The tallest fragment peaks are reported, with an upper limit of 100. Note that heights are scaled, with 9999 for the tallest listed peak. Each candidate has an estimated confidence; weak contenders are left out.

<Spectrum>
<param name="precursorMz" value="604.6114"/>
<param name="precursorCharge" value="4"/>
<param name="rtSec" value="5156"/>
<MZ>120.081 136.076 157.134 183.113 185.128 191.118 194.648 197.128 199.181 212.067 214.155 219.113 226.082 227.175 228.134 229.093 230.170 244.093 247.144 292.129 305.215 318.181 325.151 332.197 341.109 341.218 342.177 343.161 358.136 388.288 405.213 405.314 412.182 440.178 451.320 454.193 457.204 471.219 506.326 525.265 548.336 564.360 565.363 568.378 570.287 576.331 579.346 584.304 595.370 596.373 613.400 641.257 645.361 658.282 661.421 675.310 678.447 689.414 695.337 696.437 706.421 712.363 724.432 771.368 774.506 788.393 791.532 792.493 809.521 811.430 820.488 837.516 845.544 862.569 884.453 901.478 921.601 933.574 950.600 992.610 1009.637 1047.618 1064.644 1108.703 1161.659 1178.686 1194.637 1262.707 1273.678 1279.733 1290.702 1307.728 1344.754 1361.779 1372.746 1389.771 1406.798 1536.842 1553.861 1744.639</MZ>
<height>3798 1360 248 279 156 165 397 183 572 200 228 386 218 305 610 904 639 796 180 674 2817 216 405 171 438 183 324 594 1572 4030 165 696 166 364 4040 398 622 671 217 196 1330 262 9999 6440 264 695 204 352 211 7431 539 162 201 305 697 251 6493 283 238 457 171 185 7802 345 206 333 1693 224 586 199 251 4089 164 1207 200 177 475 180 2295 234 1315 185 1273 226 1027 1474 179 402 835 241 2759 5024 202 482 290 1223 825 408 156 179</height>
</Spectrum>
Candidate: [+304.2071]-KYQILNNEVFAILNK[+304.2071] 95% or K[+304.2071]YQILNNEVFAILNK[+304.2071] 5%
Chemical formula: C100[13C]14H185N23[15N]4O29; Share of listed intensity explained: 85%; From protein: Cytoplasmic FMR1-interacting protein (Cyfip2, A0A0G2JT63); Location: 1234-1248; Species: Rattus norvegicus; Order not fixed by the main ion series: K1-Y2
Ions assigned for the first candidate: 451.320 y1 +K[+304.2071]; 565.363 y2 +N; 678.447 y3 +L; 791.532 y4 +I; 862.569 y5 +A; 1009.637 y6 +F; 1108.703 y7 +V; 596.373 b2 +[+304.2071]-KY; 724.432 b3 +Q; 837.516 b4 +I; 950.600 b5 +L; 1064.644 b6 +N; 1178.686 b7 +N; 1307.728 b8 +E; 1406.798 b9 +V; 1553.861 b10 +F; 548.336 y2-NH3; 661.421 y3-NH3; 774.506 y4-NH3; 845.544 y5-NH3; 992.610 y6-NH3; 579.346 b2-NH3; 706.421 b3-H2O; 820.488 b4-NH3; 933.574 b5-NH3; 1047.618 b6-NH3; 1161.659 b7-NH3; 1290.702 b8-NH3; 645.361 b8-H2O++; 1389.771 b9-NH3; 1536.842 b10-NH3; 405.314 a1; 568.378 a2; 696.437 a3; 809.521 a4; 1279.733 a8; 157.134 internal-AI-CO; 185.128 internal-AI; 191.118 internal-FA-CO; 199.181 internal-IL-CO; 219.113 internal-FA; 226.082 internal-NE-H2O; 227.175 internal-IL; 228.134 internal-LN; 229.093 internal-NN; 244.093 internal-NE; 247.144 internal-VF; 292.129 internal-YQ; 318.181 internal-VFA; 325.151 internal-NEV-H2O; 332.197 internal-FAI; 341.218 internal-ILN; 342.177 internal-LNN; 343.161 internal-NEV; 358.136 internal-NNE; 405.213 internal-YQI; 457.204 internal-NNEV; 471.219 internal-LNNE; 120.081 imm(F); 136.076 imm(Y); 305.215 cleaved tag

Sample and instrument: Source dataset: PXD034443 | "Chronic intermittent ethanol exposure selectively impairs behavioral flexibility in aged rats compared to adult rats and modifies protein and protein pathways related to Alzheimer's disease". The sample analysed here came from Rattus norvegicus. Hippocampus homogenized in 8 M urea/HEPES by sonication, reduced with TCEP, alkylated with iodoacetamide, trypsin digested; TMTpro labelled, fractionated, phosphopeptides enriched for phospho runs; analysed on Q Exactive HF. Sample conditions: material: hippocampus; time: young adult (8 weeks old at start); tmt mix: ethanol gavage and water gavage rats; fraction: 16. Protease used: trypsin. What were the spectra measured on? Q Exactive HF.